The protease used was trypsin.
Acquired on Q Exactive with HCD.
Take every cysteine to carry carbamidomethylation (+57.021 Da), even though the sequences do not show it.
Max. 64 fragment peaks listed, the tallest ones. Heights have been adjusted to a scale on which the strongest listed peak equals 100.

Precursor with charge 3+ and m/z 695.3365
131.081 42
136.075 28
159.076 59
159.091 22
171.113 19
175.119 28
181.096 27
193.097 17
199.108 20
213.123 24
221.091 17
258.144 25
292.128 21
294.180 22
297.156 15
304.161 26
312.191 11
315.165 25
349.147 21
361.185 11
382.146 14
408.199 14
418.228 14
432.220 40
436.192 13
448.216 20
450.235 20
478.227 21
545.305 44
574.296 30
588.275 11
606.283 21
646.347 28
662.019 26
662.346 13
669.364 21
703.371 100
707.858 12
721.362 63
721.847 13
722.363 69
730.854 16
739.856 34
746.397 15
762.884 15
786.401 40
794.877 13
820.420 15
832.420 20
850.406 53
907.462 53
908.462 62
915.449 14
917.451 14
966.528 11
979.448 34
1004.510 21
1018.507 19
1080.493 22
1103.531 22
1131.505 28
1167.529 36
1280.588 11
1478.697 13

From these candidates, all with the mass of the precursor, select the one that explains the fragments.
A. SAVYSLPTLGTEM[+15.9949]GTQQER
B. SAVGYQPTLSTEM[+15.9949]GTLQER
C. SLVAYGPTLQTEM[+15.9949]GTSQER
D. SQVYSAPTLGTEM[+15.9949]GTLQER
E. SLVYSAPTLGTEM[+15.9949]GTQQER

Option B. For the b and y ions, the match counts are 5 for A, 18 for B, 3 for C, 12 for D and 3 for E.

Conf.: very high, 99%
Ions assigned:
y1 175.119
y2 304.161
y3 432.220
y4 545.305
y5 646.347
y6 703.371
y7 850.406
y8 979.448
y9 1080.493
y10 1167.529
y13 1478.697
y13++ 739.856
b2 159.076
b3 258.144
b4 315.165
b5 478.227
b6 606.283
b10 1004.510
y8-CH4SO 915.449
y10-CH4SO 1103.531
y13-CH4SO++ 707.858
y13-H2O++ 730.854
y14-H2O++ 794.877
b4-H2O 297.156
b6-H2O 588.275
a2 131.081
a5 450.235
int AV 171.113
int PT-H2O 181.096
int GY-CO 193.097
int PT 199.108
int GY 221.091
int YQ 292.128
int PTL-H2O 294.180
int PTL 312.191
int GYQ 349.147
int VGYQ 448.216
Y immonium 136.075